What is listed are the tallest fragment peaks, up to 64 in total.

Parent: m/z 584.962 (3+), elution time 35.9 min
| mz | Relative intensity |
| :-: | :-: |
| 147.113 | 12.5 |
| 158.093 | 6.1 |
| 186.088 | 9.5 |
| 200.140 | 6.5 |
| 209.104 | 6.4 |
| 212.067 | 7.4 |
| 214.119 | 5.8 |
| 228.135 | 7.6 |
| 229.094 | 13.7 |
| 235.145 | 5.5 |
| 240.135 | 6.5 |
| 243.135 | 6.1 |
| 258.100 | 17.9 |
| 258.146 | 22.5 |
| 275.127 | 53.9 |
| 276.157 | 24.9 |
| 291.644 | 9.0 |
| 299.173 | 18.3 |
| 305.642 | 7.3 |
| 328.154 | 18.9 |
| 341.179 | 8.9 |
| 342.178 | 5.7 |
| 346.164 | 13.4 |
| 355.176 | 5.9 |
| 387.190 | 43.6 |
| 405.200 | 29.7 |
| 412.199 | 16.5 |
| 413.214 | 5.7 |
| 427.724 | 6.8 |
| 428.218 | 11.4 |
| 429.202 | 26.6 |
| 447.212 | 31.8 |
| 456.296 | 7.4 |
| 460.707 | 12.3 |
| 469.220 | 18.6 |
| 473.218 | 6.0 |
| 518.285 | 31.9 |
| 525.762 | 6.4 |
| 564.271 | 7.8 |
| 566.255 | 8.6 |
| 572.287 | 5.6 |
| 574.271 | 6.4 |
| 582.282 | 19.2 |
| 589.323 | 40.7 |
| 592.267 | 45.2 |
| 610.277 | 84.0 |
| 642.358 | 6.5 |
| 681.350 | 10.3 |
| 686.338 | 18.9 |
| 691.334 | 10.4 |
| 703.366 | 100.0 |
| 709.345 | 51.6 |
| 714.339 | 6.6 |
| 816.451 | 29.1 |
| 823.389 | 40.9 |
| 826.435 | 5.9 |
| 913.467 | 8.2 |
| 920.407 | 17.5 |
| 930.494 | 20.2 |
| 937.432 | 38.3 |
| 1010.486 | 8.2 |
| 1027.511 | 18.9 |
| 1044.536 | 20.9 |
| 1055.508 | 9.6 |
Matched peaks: {"y1": 147.113, "y2": 276.157, "y3": 405.200, "y4": 518.285, "y5": 589.323, "y6": 703.366, "y7": 816.451, "y8": 930.494, "y9": 1044.536, "b2": 275.127, "b3": 346.164, "b4": 447.212, "b5": 610.277, "b5^2+": 305.642, "b6": 709.345, "b6^2+": 355.176, "b7": 823.389, "b7^2+": 412.199, "b8": 937.432, "b8^2+": 469.220, "b9^2+": 525.762, "y2-H2O": 258.146, "y3-H2O": 387.190, "y6-NH3": 686.338, "y8-NH3": 913.467, "y9-NH3": 1027.511, "b3-H2O": 328.154, "b4-H2O": 429.202, "b5-H2O": 592.267, "b6-H2O": 691.334, "b8-NH3": 920.407, "b8-NH3^2+": 460.707, "b10-NH3^2+": 574.271, "a5": 582.282, "a6": 681.350, "internal-NA-CO": 158.093, "internal-NA": 186.088, "internal-NL-CO": 200.140, "internal-HA": 209.104, "internal-VN": 214.119, "internal-NL": 228.135, "internal-NN": 229.094, "internal-IE": 243.135, "internal-LNA": 299.173, "internal-NNL": 342.178, "internal-NLNA": 413.214, "internal-NAIE": 428.218, "internal-HATY": 473.218}
Best candidate: HHATYVNNLNAIEEK (prob. 0.99)
Formula: C76H117N23O25 | Calculated mass: 1751.8591 Da | Bond coverage: 13 of 14 | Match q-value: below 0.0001 | Source protein: Superoxide dismutase (SOD2, A0A6J2DQV0) | Residues: 54-68 | Species: Zalophus californianus | Measured neutral mass: 1751.864 Da

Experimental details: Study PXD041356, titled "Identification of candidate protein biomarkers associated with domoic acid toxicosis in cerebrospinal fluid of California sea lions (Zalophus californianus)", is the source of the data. Sample organism: Zalophus californianus. Sample conditions: material: cerebrospinal fluid; setting: stranded animals in rehabilitation, collected post-mortem. The protein sample was treated with trypsin for digestion. Instrument used: Orbitrap Fusion Lumos.